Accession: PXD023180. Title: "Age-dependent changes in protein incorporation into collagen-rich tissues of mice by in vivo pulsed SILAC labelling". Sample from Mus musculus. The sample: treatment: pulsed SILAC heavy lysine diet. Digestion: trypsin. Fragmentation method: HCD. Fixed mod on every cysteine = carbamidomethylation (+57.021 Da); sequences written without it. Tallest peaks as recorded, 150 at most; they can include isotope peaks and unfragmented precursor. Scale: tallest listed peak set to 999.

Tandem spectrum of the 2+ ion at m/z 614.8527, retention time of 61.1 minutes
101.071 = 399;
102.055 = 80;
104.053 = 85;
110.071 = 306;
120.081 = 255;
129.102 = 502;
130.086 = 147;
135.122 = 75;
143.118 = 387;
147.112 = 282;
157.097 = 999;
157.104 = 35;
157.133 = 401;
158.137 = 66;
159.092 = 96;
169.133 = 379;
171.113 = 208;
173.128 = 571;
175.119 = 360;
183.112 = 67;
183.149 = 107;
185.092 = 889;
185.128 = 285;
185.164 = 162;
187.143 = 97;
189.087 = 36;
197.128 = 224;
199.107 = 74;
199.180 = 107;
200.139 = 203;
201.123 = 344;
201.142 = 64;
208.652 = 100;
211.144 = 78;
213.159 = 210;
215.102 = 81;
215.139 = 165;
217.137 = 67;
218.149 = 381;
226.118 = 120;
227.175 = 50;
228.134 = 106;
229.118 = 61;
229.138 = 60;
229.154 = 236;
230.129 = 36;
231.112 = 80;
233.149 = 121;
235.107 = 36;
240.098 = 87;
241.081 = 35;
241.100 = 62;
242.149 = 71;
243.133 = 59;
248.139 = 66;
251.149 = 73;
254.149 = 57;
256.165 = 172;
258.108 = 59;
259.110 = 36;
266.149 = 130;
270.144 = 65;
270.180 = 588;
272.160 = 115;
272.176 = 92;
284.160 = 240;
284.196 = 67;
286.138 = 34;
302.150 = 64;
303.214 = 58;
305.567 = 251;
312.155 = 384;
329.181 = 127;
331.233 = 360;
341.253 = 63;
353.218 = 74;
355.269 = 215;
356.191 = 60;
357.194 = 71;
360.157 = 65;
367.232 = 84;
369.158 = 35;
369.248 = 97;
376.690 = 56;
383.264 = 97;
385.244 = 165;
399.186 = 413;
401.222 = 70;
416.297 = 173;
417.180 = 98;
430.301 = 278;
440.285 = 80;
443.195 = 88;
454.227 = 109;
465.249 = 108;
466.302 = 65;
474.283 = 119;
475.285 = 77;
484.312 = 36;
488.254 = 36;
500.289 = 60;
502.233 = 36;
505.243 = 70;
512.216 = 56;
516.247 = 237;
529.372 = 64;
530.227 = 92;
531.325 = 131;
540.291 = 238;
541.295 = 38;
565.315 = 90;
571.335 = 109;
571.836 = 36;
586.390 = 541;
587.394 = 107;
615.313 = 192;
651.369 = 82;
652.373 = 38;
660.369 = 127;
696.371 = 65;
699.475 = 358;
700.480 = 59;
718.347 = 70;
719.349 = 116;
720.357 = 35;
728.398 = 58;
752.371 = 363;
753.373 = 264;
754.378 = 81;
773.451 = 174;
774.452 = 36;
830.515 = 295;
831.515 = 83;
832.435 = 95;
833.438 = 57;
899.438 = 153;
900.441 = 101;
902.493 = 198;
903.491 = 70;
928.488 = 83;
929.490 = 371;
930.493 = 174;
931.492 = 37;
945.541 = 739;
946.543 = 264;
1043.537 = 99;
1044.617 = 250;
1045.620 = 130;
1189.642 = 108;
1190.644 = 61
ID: SPVDMLGVVLAK [0.99]
PTMs: none | Formula: C55H97N13O16S | Precursor error: +0.9 ppm | Cleavages seen: 11 of 11 | From protein: Nebulin (Neb, A0A571BF58) | Species: Mus musculus | Observed mass: 1227.691 Da | Cleavage: one end was not made by the enzyme | Residues the ladder does not order: none
Fragment matches:
104.05,imm. M
129.10,y1-H2O
130.09,y1-NH3
147.11,y1
157.10,a2
185.09,b2
200.14,y2-H2O
201.12,y2-NH3
201.14,y2-H2O iso1
218.15,y2
256.17,a3
266.15,b3-H2O
270.18,int LGV
284.16,b3
284.20,int VLA
302.15,int MLG
312.16,int PVD
331.23,y3
360.16,int DML
369.25,int LGVV
383.26,int VVLA
399.19,b4
401.22,int MLGV
417.18,int DMLG
430.30,y4
443.20,int PVDM
502.23,a5
512.22,b5-H2O
529.37,y5
530.23,b5
571.34,y11 2+
571.84,y11 2+ iso1
586.39,y6
587.39,y6 iso1
699.48,y7
700.48,y7 iso1
830.52,y8
831.52,y8 iso1
945.54,y9
946.54,y9 iso1
1044.62,y10
1045.62,y10 iso1